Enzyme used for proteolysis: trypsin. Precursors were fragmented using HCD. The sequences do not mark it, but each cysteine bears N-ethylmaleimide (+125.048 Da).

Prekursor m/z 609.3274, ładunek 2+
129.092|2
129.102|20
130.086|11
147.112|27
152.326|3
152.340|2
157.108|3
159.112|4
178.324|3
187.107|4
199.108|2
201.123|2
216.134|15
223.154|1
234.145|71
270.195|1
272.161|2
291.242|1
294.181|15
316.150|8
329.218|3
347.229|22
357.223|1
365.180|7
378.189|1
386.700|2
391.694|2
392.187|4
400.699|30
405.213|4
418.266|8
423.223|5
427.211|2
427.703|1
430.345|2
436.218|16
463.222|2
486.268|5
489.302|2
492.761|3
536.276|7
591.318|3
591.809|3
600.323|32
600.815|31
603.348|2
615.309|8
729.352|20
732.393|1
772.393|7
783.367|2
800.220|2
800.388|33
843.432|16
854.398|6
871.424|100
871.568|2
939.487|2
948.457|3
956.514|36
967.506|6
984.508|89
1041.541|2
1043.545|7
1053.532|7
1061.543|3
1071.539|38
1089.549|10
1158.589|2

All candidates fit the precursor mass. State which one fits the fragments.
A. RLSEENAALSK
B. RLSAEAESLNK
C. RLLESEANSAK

Option: A; peptide: RLSEENAALSK. Totals of matched b and y ions: 23 for A, 7 for B and 6 for C.

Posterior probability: 99%
What each peak is:
ion	m/z
y1	147.112
y2	234.145
y3	347.229
y4	418.266
y5	489.302
y6	603.348
y7	732.393
y9	948.457
y10	1061.543
b2	270.195
b3	357.223
b4	486.268
b5	615.309
b6	729.352
b6(2+)	365.180
b7	800.388
b7(2+)	400.699
b8	871.424
b8(2+)	436.218
b9	984.508
b9(2+)	492.761
b10	1071.539
b10(2+)	536.276
y1-H2O	129.102
y1-NH3	130.086
y2-H2O	216.134
y3-H2O	329.218
y8-H2O	843.432
y10-H2O	1043.545
b7-NH3	783.367
b7-H2O(2+)	391.694
b7-NH3(2+)	392.187
b8-NH3	854.398
b8-H2O(2+)	427.211
b8-NH3(2+)	427.703
b10-H2O	1053.532
a7	772.393
a9	956.514
p-H2O(2+)	600.323
p-NH3(2+)	600.815
internal LS	201.123
internal ALS	272.161